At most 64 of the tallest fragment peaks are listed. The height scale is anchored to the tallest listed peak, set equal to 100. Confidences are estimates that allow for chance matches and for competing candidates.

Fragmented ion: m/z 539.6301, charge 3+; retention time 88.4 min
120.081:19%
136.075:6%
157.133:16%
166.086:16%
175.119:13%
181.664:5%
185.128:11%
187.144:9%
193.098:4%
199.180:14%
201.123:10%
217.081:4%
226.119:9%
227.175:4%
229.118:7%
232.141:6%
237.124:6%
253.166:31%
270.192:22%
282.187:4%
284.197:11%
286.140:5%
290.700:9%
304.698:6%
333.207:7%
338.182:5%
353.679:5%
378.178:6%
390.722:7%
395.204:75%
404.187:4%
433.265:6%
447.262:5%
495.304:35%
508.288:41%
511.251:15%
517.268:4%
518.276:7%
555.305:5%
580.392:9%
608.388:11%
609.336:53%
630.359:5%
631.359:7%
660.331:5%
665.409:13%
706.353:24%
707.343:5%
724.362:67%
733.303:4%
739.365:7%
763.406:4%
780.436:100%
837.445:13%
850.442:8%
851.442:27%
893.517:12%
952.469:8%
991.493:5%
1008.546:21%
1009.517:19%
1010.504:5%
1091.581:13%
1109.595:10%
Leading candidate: LRPQLGDLDTIGYR, probability 99%
Modifications: none
Chemical formula: C71H117N21O22
Calculated monoisotopic mass: 1615.8682 Da
Precursor error: +0.2 ppm
Cleavages seen: 11 of 13
Measured neutral mass: 1615.868 Da
Ions assigned:
120.081:19% <unassigned>
136.075:6% <immonium Y>
157.133:16% <unassigned>
166.086:16% <unassigned>
175.119:13% <y1>
181.664:5% <unassigned>
185.128:11% <unassigned>
187.144:9% <unassigned>
193.098:4% <unassigned>
199.180:14% <unassigned>
201.123:10% <int. DL-CO>
217.081:4% <int. DT>
226.119:9% <int. PQ>
227.175:4% <unassigned>
229.118:7% <int. DL>
232.141:6% <unassigned>
237.124:6% <unassigned>
253.166:31% <b2-NH3>
270.192:22% <b2>
282.187:4% <unassigned>
284.197:11% <unassigned>
286.140:5% <int. LGD>
290.700:9% <unassigned>
304.698:6% <b5++>
333.207:7% <b6++>
338.182:5% <y2>
353.679:5% <y6-H2O++>
378.178:6% <y3-NH3>
390.722:7% <b7++>
395.204:75% <y3>
404.187:4% <unassigned>
433.265:6% <unassigned>
447.262:5% <b8++>
495.304:35% <b4>
508.288:41% <y4>
511.251:15% <int. PQLGD>
517.268:4% <unassigned>
518.276:7% <unassigned>
555.305:5% <b10++>
580.392:9% <a5>
608.388:11% <b5>
609.336:53% <y5>
630.359:5% <unassigned>
631.359:7% <unassigned>
660.331:5% <unassigned>
665.409:13% <b6>
706.353:24% <y6-H2O>
707.343:5% <unassigned>
724.362:67% <y6>
733.303:4% <unassigned>
739.365:7% <unassigned>
763.406:4% <b7-NH3>
780.436:100% <b7>
837.445:13% <y7>
850.442:8% <unassigned>
851.442:27% <unassigned>
893.517:12% <b8>
952.469:8% <y8>
991.493:5% <unassigned>
1008.546:21% <b9>
1009.517:19% <unassigned>
1010.504:5% <unassigned>
1091.581:13% <b10-H2O>
1109.595:10% <b10>
Further peaks fit a co-eluting peptide: LLGYLIGDGR/2 at m/z 538.81, with b2 at 227.18, y2 at 232.14, b3 at 284.20, y4 at 404.19, y6 at 630.36, y8 at 850.44

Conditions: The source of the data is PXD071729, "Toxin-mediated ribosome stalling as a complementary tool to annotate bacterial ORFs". The sample analysed here came from Mycobacterium tuberculosis H37Rv. Proteins were subjected to digestion with trypsin. Source instrument: Orbitrap Eclipse.